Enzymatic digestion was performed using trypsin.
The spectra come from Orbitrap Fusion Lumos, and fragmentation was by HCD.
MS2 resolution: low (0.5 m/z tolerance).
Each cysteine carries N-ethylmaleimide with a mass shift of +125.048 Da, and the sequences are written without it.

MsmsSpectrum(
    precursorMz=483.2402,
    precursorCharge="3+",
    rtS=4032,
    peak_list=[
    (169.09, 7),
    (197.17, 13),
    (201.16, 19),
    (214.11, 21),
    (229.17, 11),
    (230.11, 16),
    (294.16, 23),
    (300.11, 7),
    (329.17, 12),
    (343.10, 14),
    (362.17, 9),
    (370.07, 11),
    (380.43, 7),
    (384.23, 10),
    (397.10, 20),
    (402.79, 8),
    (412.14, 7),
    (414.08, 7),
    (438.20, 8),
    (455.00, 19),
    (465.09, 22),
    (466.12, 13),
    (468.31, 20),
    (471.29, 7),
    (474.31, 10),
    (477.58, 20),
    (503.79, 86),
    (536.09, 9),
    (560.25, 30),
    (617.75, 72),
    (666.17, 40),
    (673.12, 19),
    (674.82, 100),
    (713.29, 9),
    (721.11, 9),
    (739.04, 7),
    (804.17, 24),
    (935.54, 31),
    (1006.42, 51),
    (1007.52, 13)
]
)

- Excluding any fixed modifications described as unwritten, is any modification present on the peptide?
  No, none to report.

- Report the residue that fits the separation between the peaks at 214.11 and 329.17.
  Gap of 115.06 observed, consistent with residue mass 115.03 for aspartate (D).

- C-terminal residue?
  That is lysine (K).

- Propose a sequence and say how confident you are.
  VNDIAMMHLEFK (confidence 99%)

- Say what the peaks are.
  y2+ +FK = 294.16, y6++ = 402.79, y7+ +M = 935.54, y7++ = 468.31, y8+ +A = 1006.42, y8++ = 503.79, y9++ +I = 560.25, y10++ +D = 617.75, y10+++ = 412.14, y11++ +N = 674.82, b2+ +VN = 214.11, b3+ +D = 329.17, b2-NH3+ = 197.17, precursor-H2O+++ = 477.58, y8+ isotope = 1007.52